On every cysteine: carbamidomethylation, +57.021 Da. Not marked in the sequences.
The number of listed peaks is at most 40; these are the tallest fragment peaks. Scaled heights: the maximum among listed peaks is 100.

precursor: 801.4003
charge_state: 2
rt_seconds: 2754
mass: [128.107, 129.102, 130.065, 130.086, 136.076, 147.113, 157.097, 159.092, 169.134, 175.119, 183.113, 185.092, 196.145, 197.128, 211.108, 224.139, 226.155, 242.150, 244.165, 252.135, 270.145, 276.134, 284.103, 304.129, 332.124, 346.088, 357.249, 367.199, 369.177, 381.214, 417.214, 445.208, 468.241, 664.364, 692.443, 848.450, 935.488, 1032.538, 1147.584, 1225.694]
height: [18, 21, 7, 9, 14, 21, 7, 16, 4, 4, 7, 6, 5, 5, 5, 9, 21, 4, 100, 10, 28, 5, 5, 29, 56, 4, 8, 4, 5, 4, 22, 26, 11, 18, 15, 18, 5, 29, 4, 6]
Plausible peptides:
* (+42.01)-LNWNPSPSPVTGYK (prob. 0.99)
Explained intensity: 40% | Bond coverage: 8 of 13 | Order taken from the database: L1-N2, W3-N4, P7-S8, P9-V10, G12-Y13
Peak annotations: 147.113 -> y1 | 367.199 -> y3 | 468.241 -> y4 | 664.364 -> y6 | 848.450 -> y8 | 935.488 -> y9 | 1032.538 -> y10 | 270.145 -> b2 | 129.102 -> y1-H2O | 130.086 -> y1-NH3 | 252.135 -> b2-H2O | 128.107 -> a1 | 242.150 -> a2 | 369.177 -> internal-PSPS | 381.214 -> internal-PSPV | 136.076 -> imm(Y) | 159.092 -> imm(W)

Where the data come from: The sample originates from Homo sapiens. Conditions of this sample: health: Merkel cell carcinoma; material: extracellular vesicles (exosomes) from cell culture; strain: MCC26. Enzyme: trypsin. Precursor fragmentation: HCD.